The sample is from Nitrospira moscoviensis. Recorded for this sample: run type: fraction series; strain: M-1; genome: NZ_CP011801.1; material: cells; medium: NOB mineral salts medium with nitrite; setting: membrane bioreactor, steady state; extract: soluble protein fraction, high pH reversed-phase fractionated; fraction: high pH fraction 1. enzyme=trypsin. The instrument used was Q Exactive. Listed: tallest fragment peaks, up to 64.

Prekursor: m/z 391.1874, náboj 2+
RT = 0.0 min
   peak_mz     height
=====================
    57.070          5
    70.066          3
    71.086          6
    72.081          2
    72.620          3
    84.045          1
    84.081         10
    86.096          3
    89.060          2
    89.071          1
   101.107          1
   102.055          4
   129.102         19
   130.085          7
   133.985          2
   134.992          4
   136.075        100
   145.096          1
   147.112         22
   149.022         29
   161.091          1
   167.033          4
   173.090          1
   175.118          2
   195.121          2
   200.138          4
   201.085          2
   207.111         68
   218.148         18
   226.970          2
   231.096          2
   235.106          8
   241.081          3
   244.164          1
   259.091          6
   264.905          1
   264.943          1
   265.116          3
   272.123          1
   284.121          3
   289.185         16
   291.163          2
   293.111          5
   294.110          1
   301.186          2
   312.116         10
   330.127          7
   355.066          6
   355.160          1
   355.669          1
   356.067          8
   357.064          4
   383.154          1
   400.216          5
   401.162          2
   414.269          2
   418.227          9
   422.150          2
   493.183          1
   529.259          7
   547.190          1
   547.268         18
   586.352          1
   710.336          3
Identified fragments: immonium E-H2O 84.045, immonium K-NH3 84.081, immonium K 101.107, immonium E 102.055, y1-H2O 129.102, y1-NH3 130.085, immonium Y 136.075, y1 147.112, int(EA-CO) 173.090, y2-H2O 200.138, int(EA) 201.085, a2 207.111, y2 218.148, int(EE-CO) 231.096, b2 235.106, int(EE-H2O) 241.081, int(EE) 259.091, int(YE-CO) 265.116, int(EAA) 272.123, y3 289.185, int(YE) 293.111, int(EEA-H2O) 312.116, int(EEA) 330.127, y6++ 355.669, y4-H2O 400.216, int(EEAA) 401.162, y4 418.227, int(YEE) 422.150, y5-H2O 529.259, y5 547.268, y6 710.336
Peptide: AYEEAAK
Posterior probability: 99%
Chemical formula: C34H52N8O13 | Intensity explained: 77% | Bonds covered: 6 of 6 | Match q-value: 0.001 | Protein: Pyruvate:ferredoxin oxidoreductase delta subunit (PorD) (porD, A0A0K2G8I3) | Taxon: Nitrospira moscoviensis | Order not shown by the fragments: none